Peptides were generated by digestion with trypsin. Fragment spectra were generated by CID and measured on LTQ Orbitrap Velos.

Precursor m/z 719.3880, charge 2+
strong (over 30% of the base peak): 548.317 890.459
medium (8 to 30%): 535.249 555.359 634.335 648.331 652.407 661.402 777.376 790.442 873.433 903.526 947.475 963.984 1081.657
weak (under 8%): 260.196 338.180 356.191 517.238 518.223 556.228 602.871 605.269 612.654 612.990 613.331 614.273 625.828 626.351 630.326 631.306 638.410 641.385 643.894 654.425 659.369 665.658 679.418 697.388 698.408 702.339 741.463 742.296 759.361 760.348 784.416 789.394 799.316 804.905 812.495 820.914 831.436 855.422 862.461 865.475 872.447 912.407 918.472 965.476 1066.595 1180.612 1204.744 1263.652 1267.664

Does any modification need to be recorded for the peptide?
No, none.

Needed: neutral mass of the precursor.
The calculation (m/z − 1.00728) × 2 returns 1436.761 Da.

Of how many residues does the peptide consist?
Peptide length = 12 residues.

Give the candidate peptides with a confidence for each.
1. AVSNYLEIPLYR, probability 0.99

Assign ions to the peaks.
{"y2+ +YR": 338.180, "y4+ +PL": 548.317, "y5+ +I": 661.402, "y6+ +E": 790.442, "y7+ +L": 903.526, "y8+ +Y": 1066.595, "y10+ +SN": 1267.664, "y10++": 634.335, "b5+": 535.249, "b6+ +L": 648.331, "b7+ +E": 777.376, "b8+ +I": 890.459, "b11+ +PLY": 1263.652, "y10-NH3++": 625.828, "b5-H2O+": 517.238, "b5-NH3+": 518.223, "b6-H2O+": 630.326, "b6-NH3+": 631.306, "b7-H2O+": 759.361, "b7-NH3+": 760.348, "b8-H2O+": 872.447, "b8-NH3+": 873.433, "a8+": 862.461}

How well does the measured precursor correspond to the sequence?
m/z (calc) = 719.3905; error = -3.4 ppm.

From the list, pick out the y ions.
y2, y4, y5, y6, y7, y8 and y10.

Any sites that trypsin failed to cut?
Zero.